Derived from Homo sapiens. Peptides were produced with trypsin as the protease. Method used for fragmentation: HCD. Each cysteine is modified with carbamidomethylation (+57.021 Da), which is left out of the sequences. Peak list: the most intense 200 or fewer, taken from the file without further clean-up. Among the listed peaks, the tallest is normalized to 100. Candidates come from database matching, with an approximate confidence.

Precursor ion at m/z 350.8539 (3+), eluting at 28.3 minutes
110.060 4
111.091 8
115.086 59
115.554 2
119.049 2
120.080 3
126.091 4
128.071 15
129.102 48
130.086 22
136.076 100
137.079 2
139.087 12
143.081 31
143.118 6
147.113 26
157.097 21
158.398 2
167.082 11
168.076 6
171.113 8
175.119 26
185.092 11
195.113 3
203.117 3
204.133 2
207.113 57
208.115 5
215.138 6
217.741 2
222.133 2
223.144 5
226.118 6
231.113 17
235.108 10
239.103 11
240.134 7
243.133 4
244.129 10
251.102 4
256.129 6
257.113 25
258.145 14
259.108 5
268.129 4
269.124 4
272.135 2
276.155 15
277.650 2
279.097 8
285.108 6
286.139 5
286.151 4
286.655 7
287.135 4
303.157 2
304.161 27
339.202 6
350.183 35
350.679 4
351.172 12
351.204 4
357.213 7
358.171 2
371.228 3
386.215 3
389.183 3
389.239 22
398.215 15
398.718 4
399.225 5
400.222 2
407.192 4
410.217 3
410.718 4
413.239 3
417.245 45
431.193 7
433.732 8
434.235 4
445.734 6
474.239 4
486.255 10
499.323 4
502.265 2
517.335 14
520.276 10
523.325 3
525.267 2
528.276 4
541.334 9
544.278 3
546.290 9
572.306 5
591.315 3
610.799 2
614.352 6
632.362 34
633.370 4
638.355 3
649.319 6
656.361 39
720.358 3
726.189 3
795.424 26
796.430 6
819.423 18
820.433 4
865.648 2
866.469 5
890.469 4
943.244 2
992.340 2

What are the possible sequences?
{"[Acetyl]-AAAYDKLEK": 0.99}

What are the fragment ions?
y1-18 (129.102), y1-17 (130.086), immonium Y (136.076), immonium Y isotope (137.079), y1 (147.113), a2 (157.097), b2-18 (167.082), b2 (185.092), b3 (256.129), y2-18 (258.145), y2 (276.155), int DKL (357.213), y3-18 (371.228), y3 (389.239), y6^2 (398.215), y6^2 isotope (398.718), int YDK (407.192), y7^2 (433.732), y7^2 isotope (434.235), int DKLE (486.255), y4-18 (499.323), y4 (517.335), int YDKL (520.276), y5-18 (614.352), y5 (632.362), y5 isotope (633.370), y6 (795.424), y6 isotope (796.430), y7 (866.469)